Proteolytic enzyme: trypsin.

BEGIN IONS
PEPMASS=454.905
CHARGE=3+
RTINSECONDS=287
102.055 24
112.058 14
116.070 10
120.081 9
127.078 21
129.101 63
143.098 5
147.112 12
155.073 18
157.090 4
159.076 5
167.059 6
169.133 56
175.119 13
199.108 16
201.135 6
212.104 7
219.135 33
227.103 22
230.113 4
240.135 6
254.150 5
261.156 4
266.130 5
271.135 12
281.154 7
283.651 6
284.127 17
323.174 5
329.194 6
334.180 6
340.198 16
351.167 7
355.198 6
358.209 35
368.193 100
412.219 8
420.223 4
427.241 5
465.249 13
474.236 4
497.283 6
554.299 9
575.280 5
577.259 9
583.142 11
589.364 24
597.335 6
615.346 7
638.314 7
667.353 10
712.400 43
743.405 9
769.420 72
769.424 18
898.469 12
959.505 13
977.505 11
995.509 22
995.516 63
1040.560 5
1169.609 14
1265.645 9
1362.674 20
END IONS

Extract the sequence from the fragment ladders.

The neutral mass of the precursor (m/z 454.905, 3+) is 1361.693 Da.

y ions: C-terminus first, starting mass water plus a proton (19.018):
y1 147.112: +128.094 = K
y2 261.156: +114.044 = N
y3 358.209: +97.053 = P
y5 615.346: +257.137 = a gap, perhaps E + K, or R + T
y6 712.400: +97.054 = P
y7 769.420: +57.020 = G
y8 898.469: +129.049 = E
y9 995.516: +97.047 = P
y ion 1265.645: +270.129 = a gap, perhaps N + R
Mass difference, last y ion to MH+: 97.06 = P

b ions read from the N-terminal end; the starting point is a proton (1.007):
b ion 254.150: +253.143 = a gap, perhaps P + R
b ion 368.193: +114.043 = N
b ion 465.249: +97.056 = P

Joining the ladders at b 254.150 and y 1265.645: 156.09 = a gap, perhaps R, or G + V

Putting the steps together: P[gap 156.09]NPEGP[gap 257.137]PNK. This is not a full sequence.

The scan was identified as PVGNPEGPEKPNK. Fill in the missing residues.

VG accounts for the 156.09 gap (calc. 156.090).
EK accounts for the 257.137 gap (calc. 257.138).
The whole peptide comes to 1361.694 Da, against 1361.693 measured.

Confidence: confident
Peaks accounted for:
147.112: y1
261.156: y2
358.209: y3
615.346: y5
712.400: y6
769.420: y7
898.469: y8
995.516: y9
1265.645: y12
254.150: b3
368.193: b4
465.249: b5
129.101: y1-18
340.198: y3-18
597.335: y5-18
977.505: y9-18
575.280: y11-17^2
351.167: b4-17
577.259: b6-17
169.133: a2
199.108: int PE-28
212.104: int NP
227.103: int PE
355.198: int PEK
412.219: int GPEK
638.314: int PEGPEK
102.055: immonium E